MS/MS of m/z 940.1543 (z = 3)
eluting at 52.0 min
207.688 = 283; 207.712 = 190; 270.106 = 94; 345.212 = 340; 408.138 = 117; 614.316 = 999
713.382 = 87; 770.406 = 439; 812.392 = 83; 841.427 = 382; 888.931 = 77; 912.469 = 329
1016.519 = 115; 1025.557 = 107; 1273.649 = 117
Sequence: GLPQGHGLNAATGVYEDLLAAGVPD[Carbamidomethyl]PTK (about even)
Fragment matches: 270.106 internal PD[Carbamidomethyl] | 345.212 y3 | 408.138 internal YED | 614.316 y5 | 713.382 y6 | 770.406 y7 | 841.427 y8 | 888.931 b18-NH3^2 | 912.469 y9 | 1016.519 b11 | 1025.557 y10 | 1273.649 b14

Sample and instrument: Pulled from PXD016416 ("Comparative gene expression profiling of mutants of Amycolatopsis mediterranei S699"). Biological source: Amycolatopsis mediterranei S699. Cells lysed in SDS/DTT buffer with heat-freeze cycles and bead beating, acetone/TCA precipitation, trypsin digestion (in-solution or in-gel), nanoLC C18 reversed-phase with data-dependent MS/MS on an Orbitrap. Sample conditions: material: cells. Protein cleavage by trypsin. Spectra were acquired on Q Exactive.